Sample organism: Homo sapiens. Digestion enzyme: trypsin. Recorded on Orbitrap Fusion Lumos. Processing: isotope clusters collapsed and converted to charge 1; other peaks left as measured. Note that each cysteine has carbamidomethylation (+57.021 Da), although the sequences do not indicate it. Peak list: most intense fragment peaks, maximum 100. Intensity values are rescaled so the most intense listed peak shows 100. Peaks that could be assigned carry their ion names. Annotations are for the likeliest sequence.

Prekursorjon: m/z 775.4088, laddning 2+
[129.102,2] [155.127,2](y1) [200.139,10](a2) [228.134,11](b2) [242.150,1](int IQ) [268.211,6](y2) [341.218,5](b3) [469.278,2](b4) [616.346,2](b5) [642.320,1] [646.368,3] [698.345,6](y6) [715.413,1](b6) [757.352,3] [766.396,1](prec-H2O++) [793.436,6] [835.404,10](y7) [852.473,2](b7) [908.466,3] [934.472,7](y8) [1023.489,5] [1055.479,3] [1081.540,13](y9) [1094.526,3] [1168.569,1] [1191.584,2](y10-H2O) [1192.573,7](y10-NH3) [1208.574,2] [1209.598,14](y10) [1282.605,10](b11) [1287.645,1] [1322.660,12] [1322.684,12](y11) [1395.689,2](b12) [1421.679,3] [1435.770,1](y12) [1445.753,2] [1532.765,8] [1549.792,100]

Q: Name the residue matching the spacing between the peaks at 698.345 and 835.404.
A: The match is histidine (H): gap 137.059, residue mass 137.059.

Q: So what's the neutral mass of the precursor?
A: Neutral mass: 1548.803 Da; formula: (m/z − 1.00728) × 2.

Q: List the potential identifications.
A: NIIQFVHGEEDLK[Label:13C(6)15N(2)] - confident, 99%

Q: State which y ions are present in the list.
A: y1, y2, y6, y7, y8, y9, y10, y11 and y12.

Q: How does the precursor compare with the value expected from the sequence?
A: The calculated m/z is 775.4087, so the error is +0.2 ppm.